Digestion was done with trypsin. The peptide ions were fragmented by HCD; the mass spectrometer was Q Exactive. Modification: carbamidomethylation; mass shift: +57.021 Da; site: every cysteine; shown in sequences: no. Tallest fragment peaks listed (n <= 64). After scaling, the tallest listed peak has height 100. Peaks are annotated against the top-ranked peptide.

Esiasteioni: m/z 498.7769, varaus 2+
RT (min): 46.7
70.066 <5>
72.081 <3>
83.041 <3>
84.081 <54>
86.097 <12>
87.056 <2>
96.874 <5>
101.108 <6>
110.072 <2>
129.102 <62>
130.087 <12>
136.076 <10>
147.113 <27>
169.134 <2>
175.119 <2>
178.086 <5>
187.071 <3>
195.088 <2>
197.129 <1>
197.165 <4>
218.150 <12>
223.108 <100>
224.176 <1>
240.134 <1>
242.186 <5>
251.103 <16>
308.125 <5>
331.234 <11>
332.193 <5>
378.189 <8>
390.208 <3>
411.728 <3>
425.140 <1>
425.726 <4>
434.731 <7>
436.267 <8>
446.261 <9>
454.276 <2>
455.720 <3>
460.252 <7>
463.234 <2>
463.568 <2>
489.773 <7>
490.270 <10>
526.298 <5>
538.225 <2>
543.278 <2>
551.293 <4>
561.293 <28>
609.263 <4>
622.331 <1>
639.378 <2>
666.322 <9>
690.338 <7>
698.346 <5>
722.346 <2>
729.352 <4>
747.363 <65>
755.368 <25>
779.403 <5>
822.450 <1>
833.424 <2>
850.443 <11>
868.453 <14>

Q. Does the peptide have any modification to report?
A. Yes (deamidation on N5).

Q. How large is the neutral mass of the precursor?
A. That works out to 995.539 Da: (m/z − 1.00728) × 2.

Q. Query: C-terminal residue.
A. Lysine, K.

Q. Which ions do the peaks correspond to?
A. 147.113: y1 +K, 218.150: y2 +A, 331.234: y3 +L, 446.261: y4 +D, 561.293: y5 +N(deam), 698.346: y6 +H, 755.368: y7 +G, 378.189: y7^2+, 868.453: y8 +L, 434.731: y8^2+, 242.186: b2 +KL, 436.267: b4 +GH, 551.293: b5 +N(deam), 666.322: b6 +D, 779.403: b7 +L, 390.208: b7^2+, 850.443: b8 +A, 425.726: b8^2+, 129.102: y1-H2O, 130.087: y1-NH3, 543.278: y5-H2O, 224.176: b2-H2O, 101.108: a1, 822.450: a8, 489.773: precursor-H2O^2+, 490.270: precursor-NH3^2+, 425.140: int. GHN(deam)D, 84.081: immonium K-NH3, 86.097: immonium L/I, 110.072: immonium H

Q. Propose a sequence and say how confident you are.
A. KLGHN(deam)DLAK, almost certain, 99%

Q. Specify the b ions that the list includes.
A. b2, b4, b5, b6, b7 and b8.